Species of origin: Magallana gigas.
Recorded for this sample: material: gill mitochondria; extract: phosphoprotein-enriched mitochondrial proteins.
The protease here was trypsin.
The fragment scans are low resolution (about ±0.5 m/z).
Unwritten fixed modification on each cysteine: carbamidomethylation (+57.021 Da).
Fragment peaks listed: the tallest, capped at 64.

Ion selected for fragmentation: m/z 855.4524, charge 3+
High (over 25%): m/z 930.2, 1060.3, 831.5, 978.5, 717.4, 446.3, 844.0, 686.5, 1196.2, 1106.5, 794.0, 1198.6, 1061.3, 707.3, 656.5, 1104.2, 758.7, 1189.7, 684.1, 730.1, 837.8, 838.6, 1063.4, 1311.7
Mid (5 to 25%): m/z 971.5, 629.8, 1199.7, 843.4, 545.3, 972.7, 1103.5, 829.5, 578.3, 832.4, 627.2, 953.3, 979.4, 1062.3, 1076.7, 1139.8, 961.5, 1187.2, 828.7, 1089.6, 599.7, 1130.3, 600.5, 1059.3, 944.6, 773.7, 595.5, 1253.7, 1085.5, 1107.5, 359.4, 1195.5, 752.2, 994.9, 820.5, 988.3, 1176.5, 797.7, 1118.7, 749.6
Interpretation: IDTLSQDVVNILFGAFNGDVSALR [99%]
Elemental formula: C114H182N30O37
Precursor mass error: +2.8 ppm
Explained intensity: 46%
Backbone bonds with an ion: 12 of 23
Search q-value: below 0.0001
Neutral mass: 2563.335 Da
Marked peaks: 446.3 -> y4, 545.3 -> y5, 717.4 -> y7, 831.5 -> y8, 978.5 -> y9, 1106.5 -> y11, 1253.7 -> y12, 627.2 -> y12^2, 684.1 -> y13^2, 797.7 -> y15^2, 971.5 -> b9, 1085.5 -> b10, 1198.6 -> b11, 1311.7 -> b12, 656.5 -> b12^2, 730.1 -> b13^2, 758.7 -> b14^2, 794.0 -> b15^2, 1060.3 -> b20^2, 1103.5 -> b21^2, 749.6 -> b14-H2O^2, 359.4 -> y7^2 or y3, 832.4 -> y8 iso1, 979.4 -> y9 iso1, 1107.5 -> y11 iso1, 1199.7 -> b11 iso1